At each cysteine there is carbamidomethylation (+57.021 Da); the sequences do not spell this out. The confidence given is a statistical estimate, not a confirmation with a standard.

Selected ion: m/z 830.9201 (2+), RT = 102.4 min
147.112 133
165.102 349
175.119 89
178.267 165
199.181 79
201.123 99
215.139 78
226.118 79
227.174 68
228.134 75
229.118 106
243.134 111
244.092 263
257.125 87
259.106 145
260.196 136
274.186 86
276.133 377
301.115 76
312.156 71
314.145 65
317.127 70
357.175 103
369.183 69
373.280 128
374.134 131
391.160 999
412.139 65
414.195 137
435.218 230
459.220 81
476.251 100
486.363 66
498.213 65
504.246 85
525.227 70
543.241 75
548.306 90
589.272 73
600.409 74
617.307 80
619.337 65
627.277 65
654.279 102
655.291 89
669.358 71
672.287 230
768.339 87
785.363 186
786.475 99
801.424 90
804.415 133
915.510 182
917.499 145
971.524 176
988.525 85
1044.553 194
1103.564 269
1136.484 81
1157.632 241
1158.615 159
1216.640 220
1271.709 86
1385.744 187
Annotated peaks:
* 1103.564 = y_11
* 435.218 = y_4
* 1216.640 = y_12
* 917.499 = y_9
* 147.112 = y_1
* 804.415 = y_8
* 548.306 = y_5
* 655.291 = b_7-H2O
* 257.125 = b_3
* 988.525 = y_10
* 317.127 = internal QGM
* 314.145 = b_4
* 619.337 = y_6
Peptide: GAQGMIDALANALSNSK
Confidence: 99%
Monoisotopic mass: 1659.8250 Da | Explained intensity: 19% | Cleavages seen: 11 of 16 | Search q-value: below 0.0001 | Observed mass: 1659.826 Da | Order not shown by the fragments: G1-Q3, A10-N11, S14-S16

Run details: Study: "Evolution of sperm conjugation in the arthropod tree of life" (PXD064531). Recorded for this sample: organism: Cuerna striata; material: spermatostyles (pooled from several males); extract: SDS-PAGE gel slice, in-gel tryptic digest; fraction: gel slice 2. The peptides result from digestion with trypsin. The measurements were made on Orbitrap Fusion Lumos.